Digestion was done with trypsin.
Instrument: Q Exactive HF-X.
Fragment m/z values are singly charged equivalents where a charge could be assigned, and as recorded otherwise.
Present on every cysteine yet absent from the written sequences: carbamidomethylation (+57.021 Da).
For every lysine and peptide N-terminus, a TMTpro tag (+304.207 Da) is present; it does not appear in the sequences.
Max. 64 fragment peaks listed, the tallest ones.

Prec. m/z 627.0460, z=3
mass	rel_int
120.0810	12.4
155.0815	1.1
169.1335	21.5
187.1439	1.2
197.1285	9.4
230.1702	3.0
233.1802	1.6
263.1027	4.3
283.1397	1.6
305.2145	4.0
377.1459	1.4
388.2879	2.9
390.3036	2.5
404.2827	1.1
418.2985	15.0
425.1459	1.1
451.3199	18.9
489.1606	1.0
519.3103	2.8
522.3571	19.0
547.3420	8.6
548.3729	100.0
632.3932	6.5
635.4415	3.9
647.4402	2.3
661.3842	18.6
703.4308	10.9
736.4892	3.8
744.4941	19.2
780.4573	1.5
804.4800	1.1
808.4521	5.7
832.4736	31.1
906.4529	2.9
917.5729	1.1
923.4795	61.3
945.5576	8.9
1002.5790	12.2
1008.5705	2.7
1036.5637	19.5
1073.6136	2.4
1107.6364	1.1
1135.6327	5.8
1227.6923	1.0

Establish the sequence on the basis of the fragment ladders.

The neutral mass of the precursor (m/z 627.0460, 3+) is 1878.116 Da.

y ladder, starting at 19.018 for water plus a proton, read from the C-terminus:
y1 451.3199: +432.3021 = K(+304.21)
y2 548.3729: +97.0530 = P
y3 647.4402: +99.0673 = V
y4 744.4941: +97.0539 = P
The last y ion falls 1134.63 short of MH+, which corresponds to residues not identified by this step

b-ion ladder, read starting at the N-terminus, from a single proton (1.007):
b1 418.2985: +417.2912 = L/I with the terminal +304.21
b2 547.3420: +129.0435 = E
b3 661.3842: +114.0422 = N
b4 808.4521: +147.0679 = F
b5 923.4795: +115.0274 = D
b6 1036.5637: +113.0842 = L/I
b7 1135.6327: +99.0690 = V

matched_peptide = IENFDLVPVPK; calculated_mass = 1878.111 Da. The mass differences alone cannot distinguish L from I.

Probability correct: 99%
Ion assignments:
451.3199	y1
548.3729	y2
647.4402	y3
744.4941	y4
418.2985	b1
547.3420	b2
661.3842	b3
808.4521	b4
923.4795	b5
1036.5637	b6
1135.6327	b7
906.4529	b5-NH3
390.3036	a1
780.4573	a4
1008.5705	a6
1107.6364	a7
169.1335	int. VP-CO
197.1285	int. VP
263.1027	int. FD
377.1459	int. NFD
120.0810	imm F
305.2145	intact tag